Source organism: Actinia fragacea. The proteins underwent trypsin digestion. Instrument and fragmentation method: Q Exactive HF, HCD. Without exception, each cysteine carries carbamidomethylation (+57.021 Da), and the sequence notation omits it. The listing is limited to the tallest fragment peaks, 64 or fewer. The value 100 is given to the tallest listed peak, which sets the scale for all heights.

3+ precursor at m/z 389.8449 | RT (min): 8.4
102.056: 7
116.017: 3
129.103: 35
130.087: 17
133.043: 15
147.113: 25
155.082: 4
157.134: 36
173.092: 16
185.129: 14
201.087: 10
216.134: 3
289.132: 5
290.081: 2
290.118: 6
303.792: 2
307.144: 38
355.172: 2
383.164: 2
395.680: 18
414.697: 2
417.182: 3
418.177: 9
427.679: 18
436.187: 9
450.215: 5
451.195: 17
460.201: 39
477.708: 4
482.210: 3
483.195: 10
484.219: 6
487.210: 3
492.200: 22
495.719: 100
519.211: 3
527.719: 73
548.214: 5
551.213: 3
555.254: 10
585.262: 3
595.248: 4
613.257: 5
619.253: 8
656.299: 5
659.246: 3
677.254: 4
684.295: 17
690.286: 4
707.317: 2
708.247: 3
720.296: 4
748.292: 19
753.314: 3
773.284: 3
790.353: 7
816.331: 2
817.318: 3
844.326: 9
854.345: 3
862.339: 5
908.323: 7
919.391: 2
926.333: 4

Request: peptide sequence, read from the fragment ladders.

The neutral mass of the precursor (m/z 389.8449, 3+) is 1166.513 Da.

For the y series, read from the C-terminus and start from water plus a proton (19.018):
y1 147.113: +128.095 = K
y2 307.144: +160.031 = C(+57.02)
y3 436.187: +129.043 = E
y4 551.213: +115.026 = D
y5 707.317: +156.104 = R
y6 854.345: +147.028 = M(+15.99)
Whole peptide (MH+) minus the last y ion: 313.18 = a gap of unknown composition

What the steps support is [313.18 Da]M(ox)RDECK; they leave the rest open.

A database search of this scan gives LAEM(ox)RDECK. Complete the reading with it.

The gap of 313.18 is LAE, calculated 313.164.
Whole peptide: calculated 1166.506 Da, measured 1166.513.

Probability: 99%
Fragment assignments: 147.113 y1+, 307.144 y2+, 436.187 y3+, 551.213 y4+, 707.317 y5+, 854.345 y6+, 427.679 y6++, 492.200 y7++, 527.719 y8++, 185.129 b2+, 129.103 y1-H2O+, 130.087 y1-NH3+, 289.132 y2-H2O+, 290.118 y2-NH3+, 418.177 y3-H2O+, 690.286 y5-NH3+, 790.353 y6-CH4SO+, 395.680 y6-CH4SO++, 919.391 y7-CH4SO+, 460.201 y7-CH4SO++, 483.195 y7-H2O++, 495.719 y8-CH4SO++, 519.211 y8-NH3++, 157.134 a2+, 548.214 internal-EM(ox)RD, 102.056 imm E, 133.043 imm C(cam)